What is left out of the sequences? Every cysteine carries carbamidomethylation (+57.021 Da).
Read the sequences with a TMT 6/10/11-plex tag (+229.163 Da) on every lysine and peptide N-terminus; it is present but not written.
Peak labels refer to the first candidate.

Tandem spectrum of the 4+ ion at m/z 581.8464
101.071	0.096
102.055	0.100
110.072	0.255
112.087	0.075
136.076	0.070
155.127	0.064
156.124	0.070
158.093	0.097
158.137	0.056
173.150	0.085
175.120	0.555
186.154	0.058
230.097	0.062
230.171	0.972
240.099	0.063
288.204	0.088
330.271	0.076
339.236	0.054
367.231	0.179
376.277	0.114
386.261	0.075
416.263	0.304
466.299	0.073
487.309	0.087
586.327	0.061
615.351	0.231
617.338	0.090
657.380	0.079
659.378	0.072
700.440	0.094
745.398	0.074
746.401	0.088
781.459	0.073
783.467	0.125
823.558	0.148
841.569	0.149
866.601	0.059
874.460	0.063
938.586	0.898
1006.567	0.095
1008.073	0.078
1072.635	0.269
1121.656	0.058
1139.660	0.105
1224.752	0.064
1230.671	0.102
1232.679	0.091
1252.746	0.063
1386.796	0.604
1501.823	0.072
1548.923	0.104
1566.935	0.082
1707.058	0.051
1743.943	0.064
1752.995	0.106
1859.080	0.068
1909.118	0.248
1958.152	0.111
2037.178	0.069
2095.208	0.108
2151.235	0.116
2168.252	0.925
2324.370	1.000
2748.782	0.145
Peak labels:
m/z 175.120: y1
m/z 288.204: y2
m/z 416.263: y3
m/z 1072.635: y7
m/z 1386.796: y11
m/z 1501.823: y12
m/z 1859.080: y13
m/z 1958.152: y14
m/z 367.231: b1
m/z 466.299: b2
m/z 823.558: b3
m/z 938.586: b4
m/z 1139.660: b7
m/z 1252.746: b8
m/z 1707.058: b10
m/z 1909.118: b12
m/z 2037.178: b13
m/z 158.093: y1-NH3
m/z 1121.656: b7-H2O
m/z 339.236: a1
m/z 1224.752: a8
m/z 2324.370: precursor
m/z 657.380: internal PKSD
m/z 101.071: imm(Q)
m/z 110.072: imm(H)
m/z 112.087: imm(R-NH3)
m/z 230.171: whole tag
Likeliest peptide: HVKN[Deamidated]GGSIPKSDQLR
Certainty: 99%
Modifications: deamidation on N4; Chemical formula: C93[13C]12H177N26[15N]3O29; Bond coverage: 10 of 14; From protein: CGG triplet repeat-binding protein 1 (CGGBP1, Q9UFW8); Position in protein: 133-147; Taxon: Homo sapiens; Measured neutral mass: 2323.356 Da

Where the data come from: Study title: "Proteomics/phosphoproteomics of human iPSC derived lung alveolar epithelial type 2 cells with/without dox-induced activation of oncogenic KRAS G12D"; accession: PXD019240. Sample from Homo sapiens. Digested with trypsin. The mass spectrometer was Q Exactive HF-X. Fragment peaks have been charge-reduced to 1+ wherever their charge could be determined.